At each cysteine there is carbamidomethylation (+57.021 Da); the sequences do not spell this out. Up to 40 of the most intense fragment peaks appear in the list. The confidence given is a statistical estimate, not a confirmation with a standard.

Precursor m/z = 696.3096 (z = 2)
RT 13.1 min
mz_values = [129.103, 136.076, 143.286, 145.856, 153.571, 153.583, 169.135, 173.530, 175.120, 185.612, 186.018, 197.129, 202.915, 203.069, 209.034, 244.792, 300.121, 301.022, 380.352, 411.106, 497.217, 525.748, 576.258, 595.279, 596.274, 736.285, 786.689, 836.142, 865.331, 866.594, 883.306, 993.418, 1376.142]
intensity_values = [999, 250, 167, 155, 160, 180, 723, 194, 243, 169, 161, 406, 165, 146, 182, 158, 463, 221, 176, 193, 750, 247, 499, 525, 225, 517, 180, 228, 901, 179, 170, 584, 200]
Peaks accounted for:
175.120: y1
576.258: y5
736.285: y6
865.331: y7
993.418: y8
497.217: y8 2+
595.279: y10 2+
203.069: b2
300.121: b3
169.135: int PV-CO
197.129: int PV
Sequences that fit:
1) SDPVKECPSCGR (0.99)
Modified residues: only the fixed ones
Elemental formula: C54H90N18O21S2
Theoretical neutral mass: 1390.5969 Da
Precursor error: +5.5 ppm
Share of listed intensity explained: 54%
Bonds covered: 7 of 11
Protein match: Putative regulatory protein FmdB zinc ribbon domain-containing protein (KsCSTR_02680, Q1PY58)
Taxon: Kuenenia stuttgartiensis
Observed mass: 1390.605 Da
Residues the ladder does not order: S1-D2, P8-G11

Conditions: Species in the dataset: Candidatus Kuenenia stuttgartensis and Candidatus Brocadia sapporoensis. The sample: material: enrichment culture biomass. Cleavage enzyme: trypsin. Instrument: Q Exactive; fragmentation: HCD.